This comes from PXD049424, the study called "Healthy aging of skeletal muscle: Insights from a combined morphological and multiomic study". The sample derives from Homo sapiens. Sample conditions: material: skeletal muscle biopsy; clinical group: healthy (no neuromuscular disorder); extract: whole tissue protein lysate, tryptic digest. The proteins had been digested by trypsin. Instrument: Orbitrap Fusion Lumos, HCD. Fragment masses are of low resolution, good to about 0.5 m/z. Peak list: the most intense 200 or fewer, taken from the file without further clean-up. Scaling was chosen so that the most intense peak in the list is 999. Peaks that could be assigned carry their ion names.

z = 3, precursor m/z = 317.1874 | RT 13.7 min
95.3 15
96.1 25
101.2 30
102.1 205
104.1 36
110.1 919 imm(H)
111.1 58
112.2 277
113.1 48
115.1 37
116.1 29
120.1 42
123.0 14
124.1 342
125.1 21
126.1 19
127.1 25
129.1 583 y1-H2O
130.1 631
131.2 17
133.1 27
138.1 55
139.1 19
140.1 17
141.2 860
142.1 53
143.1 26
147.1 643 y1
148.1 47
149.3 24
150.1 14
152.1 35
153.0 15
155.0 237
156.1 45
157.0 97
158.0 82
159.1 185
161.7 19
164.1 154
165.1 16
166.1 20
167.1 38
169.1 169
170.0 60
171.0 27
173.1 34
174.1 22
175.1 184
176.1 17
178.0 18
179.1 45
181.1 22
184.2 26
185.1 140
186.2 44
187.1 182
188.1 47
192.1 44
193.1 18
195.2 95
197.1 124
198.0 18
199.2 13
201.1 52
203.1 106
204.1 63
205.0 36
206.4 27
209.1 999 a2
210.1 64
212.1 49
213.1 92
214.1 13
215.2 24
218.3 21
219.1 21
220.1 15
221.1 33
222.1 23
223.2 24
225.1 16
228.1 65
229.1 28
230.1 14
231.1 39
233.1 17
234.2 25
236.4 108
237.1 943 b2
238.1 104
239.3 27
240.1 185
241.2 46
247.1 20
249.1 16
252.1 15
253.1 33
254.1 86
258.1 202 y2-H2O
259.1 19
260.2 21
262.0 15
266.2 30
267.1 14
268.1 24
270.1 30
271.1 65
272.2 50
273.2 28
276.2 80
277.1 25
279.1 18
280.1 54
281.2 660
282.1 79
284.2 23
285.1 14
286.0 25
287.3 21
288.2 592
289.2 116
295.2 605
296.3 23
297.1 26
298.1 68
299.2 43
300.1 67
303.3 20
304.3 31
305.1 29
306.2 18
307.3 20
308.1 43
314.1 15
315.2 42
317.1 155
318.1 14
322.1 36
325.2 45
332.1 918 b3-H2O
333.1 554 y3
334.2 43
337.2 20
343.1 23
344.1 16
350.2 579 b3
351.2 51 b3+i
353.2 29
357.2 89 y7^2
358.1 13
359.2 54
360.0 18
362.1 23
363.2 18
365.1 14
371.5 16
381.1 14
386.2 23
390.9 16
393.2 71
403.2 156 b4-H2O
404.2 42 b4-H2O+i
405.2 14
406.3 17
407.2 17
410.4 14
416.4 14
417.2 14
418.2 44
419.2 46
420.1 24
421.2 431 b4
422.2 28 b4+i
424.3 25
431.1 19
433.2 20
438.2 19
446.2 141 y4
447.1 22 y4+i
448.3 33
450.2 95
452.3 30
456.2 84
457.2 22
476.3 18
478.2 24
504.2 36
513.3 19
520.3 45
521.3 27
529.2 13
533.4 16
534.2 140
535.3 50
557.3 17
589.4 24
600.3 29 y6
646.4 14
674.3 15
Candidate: HVLAT(-18.01)LGEK
Certainty: 0.90
Modified residues: dehydration on T5
Theoretical neutral mass: 948.5393 Da
Explained intensity: 39%
Bonds covered: 6 of 8
Stretches of unproven order: H1-V2, G7-E8